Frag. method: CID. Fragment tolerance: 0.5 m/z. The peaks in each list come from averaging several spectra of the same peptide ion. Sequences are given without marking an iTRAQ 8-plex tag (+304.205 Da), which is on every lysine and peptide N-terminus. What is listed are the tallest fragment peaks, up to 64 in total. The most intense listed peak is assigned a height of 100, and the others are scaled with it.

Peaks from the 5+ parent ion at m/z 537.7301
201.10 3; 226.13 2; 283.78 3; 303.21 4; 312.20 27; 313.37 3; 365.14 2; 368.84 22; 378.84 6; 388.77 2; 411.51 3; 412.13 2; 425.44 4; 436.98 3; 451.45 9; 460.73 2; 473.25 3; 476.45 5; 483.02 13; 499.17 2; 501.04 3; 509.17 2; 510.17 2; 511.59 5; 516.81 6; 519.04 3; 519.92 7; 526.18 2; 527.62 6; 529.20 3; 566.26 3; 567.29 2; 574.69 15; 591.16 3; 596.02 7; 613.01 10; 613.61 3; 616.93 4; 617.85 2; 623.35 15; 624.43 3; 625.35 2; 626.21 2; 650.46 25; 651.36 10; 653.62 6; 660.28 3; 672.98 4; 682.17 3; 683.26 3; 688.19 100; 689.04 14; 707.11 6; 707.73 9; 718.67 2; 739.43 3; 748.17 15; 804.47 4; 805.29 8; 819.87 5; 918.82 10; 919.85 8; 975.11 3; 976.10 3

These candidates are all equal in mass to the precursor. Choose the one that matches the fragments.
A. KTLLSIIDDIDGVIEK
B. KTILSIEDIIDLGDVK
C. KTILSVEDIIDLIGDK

C, that is, KTILSVEDIIDLIGDK.

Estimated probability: 0.99
Marked peaks: 688.19 [b13+++] | 312.20 [y3++] | 368.84 [y4++] | 623.35 [y3] | 748.17 [b8++] | 483.02 [y6++] | 918.82 [b11++] | 451.45 [y1] | 596.02 [y8++] | 653.62 [y9++] | 624.43 [y3 13C] | 566.26 [y2]